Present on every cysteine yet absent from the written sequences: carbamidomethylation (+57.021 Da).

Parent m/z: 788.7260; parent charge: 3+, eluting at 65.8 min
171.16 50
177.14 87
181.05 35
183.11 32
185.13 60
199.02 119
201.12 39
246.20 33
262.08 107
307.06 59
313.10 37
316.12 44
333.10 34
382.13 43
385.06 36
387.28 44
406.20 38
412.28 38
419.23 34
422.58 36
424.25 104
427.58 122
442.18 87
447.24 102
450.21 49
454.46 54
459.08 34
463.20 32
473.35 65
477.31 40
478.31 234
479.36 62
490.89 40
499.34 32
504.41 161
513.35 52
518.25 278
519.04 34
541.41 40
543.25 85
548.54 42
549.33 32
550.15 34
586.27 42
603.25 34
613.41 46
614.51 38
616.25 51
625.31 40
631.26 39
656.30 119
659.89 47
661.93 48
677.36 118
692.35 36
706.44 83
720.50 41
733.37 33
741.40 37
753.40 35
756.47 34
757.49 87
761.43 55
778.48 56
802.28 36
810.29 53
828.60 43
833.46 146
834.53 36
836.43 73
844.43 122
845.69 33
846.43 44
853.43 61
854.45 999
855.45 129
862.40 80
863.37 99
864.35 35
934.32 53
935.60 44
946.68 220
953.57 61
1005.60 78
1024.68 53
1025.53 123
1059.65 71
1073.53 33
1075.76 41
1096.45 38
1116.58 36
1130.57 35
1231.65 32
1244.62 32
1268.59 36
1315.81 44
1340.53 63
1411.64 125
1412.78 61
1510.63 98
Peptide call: HLGGIPWTYAEDAVPTLTPCR[+10.0083] [0.99]
Chemical formula: C100[13C]6H160N24[15N]4O31S
Calculated mass: 2363.1608 Da
Share of listed intensity explained: 44%
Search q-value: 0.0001
Protein match: Cytochrome b-c1 complex subunit 1, mitochondrial (UQCRC1, P31930)
Organism: Homo sapiens
Neutral mass: 2363.156 Da
Stretches of unproven order: H1-G4, P6-W7, P19-C20
Assignments:
185.13 → y1
442.18 → y3
543.25 → y4
656.30 → y5
757.49 → y6
854.45 → y7
427.58 → y7²⁺
953.57 → y8
1024.68 → y9
1268.59 → y11
183.11 → b4²⁺
478.31 → b5
761.43 → b7
862.40 → b8
1025.53 → b9
1096.45 → b10
613.41 → b11²⁺
1340.53 → b12
1411.64 → b13
706.44 → b13²⁺
1510.63 → b14
424.25 → y3-H2O
836.43 → y7-H2O
844.43 → b8-H2O
479.36 → b5 isotope
855.45 → y7 isotope
1412.78 → b13 isotope

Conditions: In terms of species, the sample is from Homo sapiens. Sample details: strain: HEK293 Flp-In T-REx; material: whole cell lysate; medium: SILAC DMEM high glucose with 10% dialyzed FBS; time: 72 h after siRNA transfection; silac mix: TRABD siRNA versus non-targeting siRNA. The protein sample was treated with trypsin for digestion. Mass spectrometer Orbitrap Ascend, fragmentation HCD. Fragments were measured at unit resolution, so match them within 0.5 m/z.